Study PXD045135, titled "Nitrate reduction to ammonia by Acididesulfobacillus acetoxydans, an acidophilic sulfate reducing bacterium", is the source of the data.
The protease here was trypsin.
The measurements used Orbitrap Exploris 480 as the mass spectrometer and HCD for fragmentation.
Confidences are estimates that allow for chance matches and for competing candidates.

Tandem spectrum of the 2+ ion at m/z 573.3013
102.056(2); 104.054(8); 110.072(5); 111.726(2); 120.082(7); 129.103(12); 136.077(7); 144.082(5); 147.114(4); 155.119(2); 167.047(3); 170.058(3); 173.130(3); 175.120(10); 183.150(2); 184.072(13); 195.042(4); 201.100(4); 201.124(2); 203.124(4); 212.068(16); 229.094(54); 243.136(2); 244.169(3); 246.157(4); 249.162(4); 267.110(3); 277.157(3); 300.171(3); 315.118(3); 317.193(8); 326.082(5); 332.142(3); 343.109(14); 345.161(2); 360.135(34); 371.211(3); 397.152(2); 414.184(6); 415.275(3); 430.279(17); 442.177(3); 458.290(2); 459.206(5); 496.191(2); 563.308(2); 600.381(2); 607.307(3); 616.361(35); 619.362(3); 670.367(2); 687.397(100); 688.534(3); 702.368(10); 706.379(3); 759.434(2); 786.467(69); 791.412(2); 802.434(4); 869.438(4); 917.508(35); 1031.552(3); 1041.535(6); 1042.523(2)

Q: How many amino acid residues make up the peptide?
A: 10 residues in total.

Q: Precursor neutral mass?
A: Result 1144.588 Da; calc: (m/z − 1.00728) × 2.

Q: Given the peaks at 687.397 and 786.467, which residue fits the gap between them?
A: Spacing 99.070 -> valine (V), residue mass 99.068.

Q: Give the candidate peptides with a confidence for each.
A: NNMVAWLAAR, probability 0.99

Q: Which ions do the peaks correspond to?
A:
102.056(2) ?; 104.054(8) imm. M; 110.072(5) ?; 111.726(2) ?; 120.082(7) ?; 129.103(12) ?; 136.077(7) ?; 144.082(5) ?; 147.114(4) ?; 155.119(2) ?; 167.047(3) ?; 170.058(3) ?; 173.130(3) ?; 175.120(10) y1; 183.150(2) ?; 184.072(13) ?; 195.042(4) ?; 201.100(4) a2; 201.124(2) ?; 203.124(4) ?; 212.068(16) b2-NH3; 229.094(54) b2; 243.136(2) ?; 244.169(3) ?; 246.157(4) y2; 249.162(4) ?; 267.110(3) ?; 277.157(3) ?; 300.171(3) y3-NH3; 315.118(3) ?; 317.193(8) y3; 326.082(5) ?; 332.142(3) a3; 343.109(14) b3-NH3; 345.161(2) int NMV; 360.135(34) b3; 371.211(3) int AWL; 397.152(2) ?; 414.184(6) ?; 415.275(3) ?; 430.279(17) y4; 442.177(3) b4-NH3; 458.290(2) ?; 459.206(5) b4; 496.191(2) ?; 563.308(2) ?; 600.381(2) ?; 607.307(3) ?; 616.361(35) y5; 619.362(3) ?; 670.367(2) y6-NH3; 687.397(100) y6; 688.534(3) ?; 702.368(10) ?; 706.379(3) ?; 759.434(2) ?; 786.467(69) y7; 791.412(2) ?; 802.434(4) ?; 869.438(4) ?; 917.508(35) y8; 1031.552(3) y9; 1041.535(6) ?; 1042.523(2) ?